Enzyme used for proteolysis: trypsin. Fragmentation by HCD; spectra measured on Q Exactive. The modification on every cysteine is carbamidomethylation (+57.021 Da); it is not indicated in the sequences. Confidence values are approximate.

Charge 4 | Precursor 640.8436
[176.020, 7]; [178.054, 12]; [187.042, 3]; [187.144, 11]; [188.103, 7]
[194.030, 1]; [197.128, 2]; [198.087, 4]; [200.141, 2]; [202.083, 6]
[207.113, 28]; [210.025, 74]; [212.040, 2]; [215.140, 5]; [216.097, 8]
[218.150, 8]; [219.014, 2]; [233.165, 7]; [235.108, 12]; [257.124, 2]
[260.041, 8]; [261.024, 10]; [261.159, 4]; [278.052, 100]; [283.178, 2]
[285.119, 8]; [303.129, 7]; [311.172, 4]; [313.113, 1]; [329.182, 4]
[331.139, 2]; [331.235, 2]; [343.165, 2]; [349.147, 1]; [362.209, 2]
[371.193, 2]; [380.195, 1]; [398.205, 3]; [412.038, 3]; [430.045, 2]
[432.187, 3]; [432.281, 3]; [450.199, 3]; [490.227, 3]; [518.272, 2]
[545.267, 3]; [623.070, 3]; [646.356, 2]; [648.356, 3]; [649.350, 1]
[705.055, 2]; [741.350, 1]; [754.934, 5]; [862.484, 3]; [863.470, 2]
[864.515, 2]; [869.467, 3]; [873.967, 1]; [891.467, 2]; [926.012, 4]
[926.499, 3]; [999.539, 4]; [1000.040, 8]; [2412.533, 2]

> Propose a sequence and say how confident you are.
FSNTIFINDPKRHQTLSETLAK
P(correct): 0.99

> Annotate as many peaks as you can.
207.113 is a2; 235.108 is b2; 218.150 is y2; 1000.040 is y17^2+ isotope; 285.119 is SNT-H2O internal; 303.129 is SNT internal; 754.934 is y13^2+; 999.539 is y17^2+; 329.182 is NTI internal; 926.012 is y16^2+; 311.172 is NTI-H2O internal; 432.187 is b4-H2O; 869.467 is y15^2+; 648.356 is y6; 862.484 is y8; 450.199 is b4; 432.281 is y4; 545.267 is b5-H2O; 490.227 is FIND internal; 362.209 is TIF internal; 331.235 is y3; 200.141 is y2-H2O; 331.139 is b3-H2O; 349.147 is b3

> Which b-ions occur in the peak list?
b2, b3 and b4.